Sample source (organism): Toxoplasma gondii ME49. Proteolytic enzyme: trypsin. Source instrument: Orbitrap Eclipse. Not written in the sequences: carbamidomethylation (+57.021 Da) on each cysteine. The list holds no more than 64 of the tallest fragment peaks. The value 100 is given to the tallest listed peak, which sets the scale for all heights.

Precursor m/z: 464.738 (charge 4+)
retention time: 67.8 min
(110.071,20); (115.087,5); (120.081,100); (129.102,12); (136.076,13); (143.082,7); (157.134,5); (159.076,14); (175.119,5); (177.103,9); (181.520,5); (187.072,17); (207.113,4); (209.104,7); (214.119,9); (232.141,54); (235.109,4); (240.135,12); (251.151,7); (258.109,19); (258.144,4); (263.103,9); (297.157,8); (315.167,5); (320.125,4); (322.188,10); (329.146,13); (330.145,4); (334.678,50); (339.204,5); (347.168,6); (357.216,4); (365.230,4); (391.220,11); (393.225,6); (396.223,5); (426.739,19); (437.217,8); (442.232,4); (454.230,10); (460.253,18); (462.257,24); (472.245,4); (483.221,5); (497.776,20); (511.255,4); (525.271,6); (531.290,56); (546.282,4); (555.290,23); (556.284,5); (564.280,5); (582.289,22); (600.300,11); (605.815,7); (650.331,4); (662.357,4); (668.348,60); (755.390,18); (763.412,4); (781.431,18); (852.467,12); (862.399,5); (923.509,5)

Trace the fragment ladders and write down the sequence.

Neutral mass 1854.923 Da (precursor m/z 464.738, 4+).

y series, read from the C-terminus, starting from water plus a proton (19.018):
y1 175.119: +156.101 = R
y2 232.141: +57.022 = G
y3 347.168: +115.027 = D
y4 460.253: +113.085 = L/I
y5 531.290: +71.037 = A
y6 668.348: +137.058 = H
y7 781.431: +113.083 = L/I
y8 852.467: +71.036 = A
y9 923.509: +71.042 = A
Delta mass, final y ion to intact peptide (MH+): 932.42 = an open gap

b ladder, read from the N-terminal end, beginning with a proton (1.007):
b2 258.144: +257.137 = maybe E + K, or R + T; order not shown
b3 357.216: +99.072 = V
b4 472.245: +115.029 = D
b 600.300: +128.055 = maybe Q, or A + G; order not shown
b 862.399: +262.099 = maybe D + F, or M + M; order not shown

b 862.399 plus y 923.509 differs from the neutral mass plus two protons by 71.03 = A

Putting the steps together: [257.137]VD[128.055][262.099]AAALHALDGR. This is not a full sequence. I and L are not distinguished.

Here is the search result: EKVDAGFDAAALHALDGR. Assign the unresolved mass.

Gap 257.137 -> EK (257.138)
Gap 128.055 -> AG (128.059)
Gap 262.099 -> FD (262.095)
Calculated mass 1854.922 Da; observed 1854.923 Da.

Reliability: 99%
Ions assigned: y1+ at 175.119, y2+ at 232.141, y3+ at 347.168, y4+ at 460.253, y5+ at 531.290, y6+ at 668.348, y6++ at 334.678, y7+ at 781.431, y7++ at 391.220, y8+ at 852.467, y8++ at 426.739, y9+ at 923.509, y9++ at 462.257, y10++ at 497.776, y11++ at 555.290, b2+ at 258.144, b3+ at 357.216, b4+ at 472.245, b6+ at 600.300, b8+ at 862.399, b15++ at 755.390, y3-NH3+ at 330.145, y11-H2O++ at 546.282, b2-H2O+ at 240.135, b3-H2O+ at 339.204, b4-H2O+ at 454.230, b5-H2O+ at 525.271, b6-H2O+ at 582.289, int. AA-CO at 115.087, int. AA at 143.082, int. DA-CO at 159.076, int. DA at 187.072, int. HA at 209.104, int. AAA at 214.119, int. FD-CO at 235.109, int. LH at 251.151, int. DAA at 258.109, int. FD at 263.103, int. GFD at 320.125, int. ALH at 322.188, int. DAAA at 329.146, int. AALH at 393.225, int. HALD at 437.217, H immonium at 110.071, F immonium at 120.081